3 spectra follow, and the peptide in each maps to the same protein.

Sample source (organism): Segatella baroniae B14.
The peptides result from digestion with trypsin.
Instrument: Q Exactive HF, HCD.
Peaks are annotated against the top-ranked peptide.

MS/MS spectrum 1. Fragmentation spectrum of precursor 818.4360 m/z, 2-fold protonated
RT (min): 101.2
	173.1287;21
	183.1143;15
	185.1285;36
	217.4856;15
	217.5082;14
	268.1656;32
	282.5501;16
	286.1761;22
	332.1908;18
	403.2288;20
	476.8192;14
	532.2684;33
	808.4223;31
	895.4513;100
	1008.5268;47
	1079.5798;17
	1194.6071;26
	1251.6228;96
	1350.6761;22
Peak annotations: 185.1285 (b2), 268.1656 (b3-H2O), 286.1761 (b3), 332.1908 (y3), 403.2288 (y4), 532.2684 (y5), 808.4223 (y7), 895.4513 (y8), 1008.5268 (y9), 1079.5798 (y10), 1194.6071 (y11), 1251.6228 (y12), 1350.6761 (y13)
Putative peptide: IATVGDAISYIEANAK
Confidence in the match: 0.99

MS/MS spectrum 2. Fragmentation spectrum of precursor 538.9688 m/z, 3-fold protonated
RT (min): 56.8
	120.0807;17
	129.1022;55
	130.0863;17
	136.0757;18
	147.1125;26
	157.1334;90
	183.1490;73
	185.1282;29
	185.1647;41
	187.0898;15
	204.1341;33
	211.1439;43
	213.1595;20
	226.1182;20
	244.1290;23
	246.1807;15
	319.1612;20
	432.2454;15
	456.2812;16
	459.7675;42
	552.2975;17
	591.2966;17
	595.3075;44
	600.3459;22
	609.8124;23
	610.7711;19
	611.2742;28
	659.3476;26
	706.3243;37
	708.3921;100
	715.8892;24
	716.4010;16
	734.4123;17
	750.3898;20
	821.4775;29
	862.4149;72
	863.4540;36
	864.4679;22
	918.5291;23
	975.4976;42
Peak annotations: 129.1022 (y1-H2O), 130.0863 (y1-NH3), 147.1125 (y1), 157.1334 (a2), 185.1282 (b2), 246.1807 (y2), 456.2812 (internal IVDK), 552.2975 (y10++), 591.2966 (y5), 609.8124 (y11++), 659.3476 (y12++), 706.3243 (y6), 715.8892 (y13++), 862.4149 (y8), 975.4976 (y9)
Putative peptide: AIIVDKLGVDESEVK
Confidence in the match: 0.99

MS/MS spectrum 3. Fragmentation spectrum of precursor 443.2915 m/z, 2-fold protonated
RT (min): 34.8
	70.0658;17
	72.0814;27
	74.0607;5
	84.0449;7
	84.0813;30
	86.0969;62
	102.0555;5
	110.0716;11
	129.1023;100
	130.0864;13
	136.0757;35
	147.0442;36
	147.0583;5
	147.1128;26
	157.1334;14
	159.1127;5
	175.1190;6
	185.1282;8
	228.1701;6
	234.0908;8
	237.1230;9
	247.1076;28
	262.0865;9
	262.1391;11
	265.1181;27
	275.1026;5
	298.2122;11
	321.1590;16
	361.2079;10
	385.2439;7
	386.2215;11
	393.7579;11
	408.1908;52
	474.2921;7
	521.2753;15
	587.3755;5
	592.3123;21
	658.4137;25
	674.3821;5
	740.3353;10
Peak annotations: 72.0814 (immonium V), 84.0813 (immonium K-NH3), 86.0969 (immonium L/I), 129.1023 (y1-H2O), 130.0864 (y1-NH3), 147.1128 (y1), 228.1701 (b2), 262.1391 (y2), 298.2122 (internal AII), 361.2079 (y3), 385.2439 (y7-NH3++), 393.7579 (y7++), 474.2921 (y4), 587.3755 (y5), 658.4137 (y6)
Putative peptide: VKAIIVDK
Confidence in the match: 0.99

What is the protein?
Acyl carrier protein (acpP, D8DXQ0).

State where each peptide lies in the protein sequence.
VKAIIVDK (8-15), AIIVDKLGVDESEVK (10-24), IATVGDAISYIEANAK (63-78).

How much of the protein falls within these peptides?
Of 78 residues, they cover 33 (42%).